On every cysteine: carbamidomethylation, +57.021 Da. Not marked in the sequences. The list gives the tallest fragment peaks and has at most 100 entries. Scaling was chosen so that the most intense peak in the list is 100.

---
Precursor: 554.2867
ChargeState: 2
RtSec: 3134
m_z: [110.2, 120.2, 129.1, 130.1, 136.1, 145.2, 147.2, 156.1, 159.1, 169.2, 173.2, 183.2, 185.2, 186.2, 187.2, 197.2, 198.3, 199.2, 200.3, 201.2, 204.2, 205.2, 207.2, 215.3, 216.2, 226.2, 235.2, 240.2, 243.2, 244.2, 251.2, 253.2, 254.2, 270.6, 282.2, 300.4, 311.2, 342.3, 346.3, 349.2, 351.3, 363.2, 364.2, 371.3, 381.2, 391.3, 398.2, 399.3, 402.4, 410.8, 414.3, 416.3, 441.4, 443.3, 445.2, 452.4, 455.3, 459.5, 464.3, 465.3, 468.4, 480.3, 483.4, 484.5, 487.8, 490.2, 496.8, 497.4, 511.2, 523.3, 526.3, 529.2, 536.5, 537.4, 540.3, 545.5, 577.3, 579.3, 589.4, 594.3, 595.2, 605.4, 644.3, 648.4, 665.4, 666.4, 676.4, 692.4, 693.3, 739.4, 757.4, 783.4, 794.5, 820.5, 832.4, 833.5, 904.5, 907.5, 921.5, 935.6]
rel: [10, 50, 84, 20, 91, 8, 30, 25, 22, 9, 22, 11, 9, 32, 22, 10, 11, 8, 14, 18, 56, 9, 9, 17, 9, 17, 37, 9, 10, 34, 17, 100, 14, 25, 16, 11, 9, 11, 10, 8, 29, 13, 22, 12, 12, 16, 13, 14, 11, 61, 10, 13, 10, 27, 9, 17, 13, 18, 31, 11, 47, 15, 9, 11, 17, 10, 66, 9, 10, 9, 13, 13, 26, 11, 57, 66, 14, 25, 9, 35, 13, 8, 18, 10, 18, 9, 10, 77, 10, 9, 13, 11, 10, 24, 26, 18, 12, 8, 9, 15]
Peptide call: DGN(+0.98)KLDLFGK
Confidence: 99%
Molecular formula: C49H78N12O17
Calculated mass: 1106.5608 Da
Precursor mass error: -1.8 ppm
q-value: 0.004
Residues whose order the peaks leave open: none
Interpreted peaks: [(120.2, "imm(F)"), (129.1, "y1-H2O"), (145.2, "a2"), (147.2, "y1"), (173.2, "b2"), (186.2, "y2-H2O"), (204.2, "y2"), (351.3, "y3"), (398.2, "b4-H2O"), (410.8, "y7²⁺"), (416.3, "b4"), (464.3, "y4"), (465.3, "y4 M+1"), (468.4, "y8²⁺"), (496.8, "y9²⁺"), (529.2, "b5"), (545.5, "precursor-H2O²⁺"), (579.3, "y5"), (644.3, "b6"), (692.4, "y6"), (693.3, "y6 M+1"), (739.4, "b7-H2O"), (757.4, "b7"), (820.5, "y7"), (904.5, "b8"), (935.6, "y8")]

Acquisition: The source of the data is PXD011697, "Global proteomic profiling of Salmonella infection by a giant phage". Sample details: organism: Salmonella enterica serovar Typhimurium; material: cells; medium: M9CA medium with glucose. Proteins were digested with trypsin. These spectra were measured on Orbitrap Fusion Lumos. Low-resolution MS/MS; allow 0.5 m/z on fragment masses.